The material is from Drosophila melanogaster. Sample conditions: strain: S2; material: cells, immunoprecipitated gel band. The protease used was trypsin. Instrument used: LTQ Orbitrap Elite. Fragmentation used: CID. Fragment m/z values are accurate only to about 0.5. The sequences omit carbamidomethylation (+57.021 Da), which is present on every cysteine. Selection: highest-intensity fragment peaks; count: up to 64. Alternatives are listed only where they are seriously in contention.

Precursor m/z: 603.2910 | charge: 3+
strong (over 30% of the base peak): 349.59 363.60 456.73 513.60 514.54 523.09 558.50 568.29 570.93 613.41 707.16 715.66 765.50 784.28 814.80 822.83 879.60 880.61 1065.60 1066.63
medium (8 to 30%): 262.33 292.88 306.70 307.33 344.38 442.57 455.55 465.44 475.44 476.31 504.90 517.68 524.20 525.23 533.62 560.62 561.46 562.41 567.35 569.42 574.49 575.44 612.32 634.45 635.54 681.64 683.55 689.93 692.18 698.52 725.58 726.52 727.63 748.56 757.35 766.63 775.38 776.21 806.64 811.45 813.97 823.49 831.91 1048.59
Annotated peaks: y2+ 262.33; b7++ or a4+ 465.44; b4-H2O+ 475.44; b4-NH3+ 476.31; y8++ 533.62; b5-H2O+ 612.32; b10-H2O++ or y5-NH3+ 634.45; y11++ 715.66; b6-H2O+ 725.58; b6-NH3+ 726.52; y6+ 765.50; y6+ M+1 766.63; y12++ 784.28; y7+ 879.60; y7+ M+1 880.61; y8+ 1065.60; y8+ M+1 1066.63
Match: QLHNHIWNNQNFDK 99%
Monoisotopic mass: 1806.8550 Da | Precursor error: -2.1 ppm | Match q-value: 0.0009 | Observed mass: 1806.851 Da